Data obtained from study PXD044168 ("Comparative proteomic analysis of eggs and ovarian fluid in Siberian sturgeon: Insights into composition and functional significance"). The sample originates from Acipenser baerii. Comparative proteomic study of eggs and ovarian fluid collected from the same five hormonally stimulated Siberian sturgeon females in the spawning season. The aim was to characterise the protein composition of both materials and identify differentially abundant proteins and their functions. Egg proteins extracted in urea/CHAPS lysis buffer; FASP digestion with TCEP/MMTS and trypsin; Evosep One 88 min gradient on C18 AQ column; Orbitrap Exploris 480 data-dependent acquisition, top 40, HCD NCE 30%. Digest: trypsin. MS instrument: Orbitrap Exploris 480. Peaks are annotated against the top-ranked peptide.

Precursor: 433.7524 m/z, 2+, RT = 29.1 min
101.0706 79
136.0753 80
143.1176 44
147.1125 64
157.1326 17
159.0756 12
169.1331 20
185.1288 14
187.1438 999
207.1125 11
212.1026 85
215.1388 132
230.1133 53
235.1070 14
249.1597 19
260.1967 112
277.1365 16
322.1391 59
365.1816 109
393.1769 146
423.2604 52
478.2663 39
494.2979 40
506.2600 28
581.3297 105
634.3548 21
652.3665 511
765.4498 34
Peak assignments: y1 +K 147.1125; y2 +I 260.1967; y3 +Y 423.2604; y4 +A 494.2979; y5 +S 581.3297; y6 +A 652.3665; y7 +L 765.4498; b2 +TL 215.1388; y6-H2O 634.3548; a2 187.1438; int. LA-CO 157.1326; int. AS 159.0756; int. LA 185.1288; int. AY-CO 207.1125; int. ASA-H2O 212.1026; int. ASA 230.1133; int. AY 235.1070; int. SAY 322.1391; int. ASAY 393.1769; imm(Y) 136.0753
Peptide call: TLASAYIK
Reliability: 99%
Molecular formula: C40H67N9O12
Error: -0.8 ppm
Explained intensity: 88%
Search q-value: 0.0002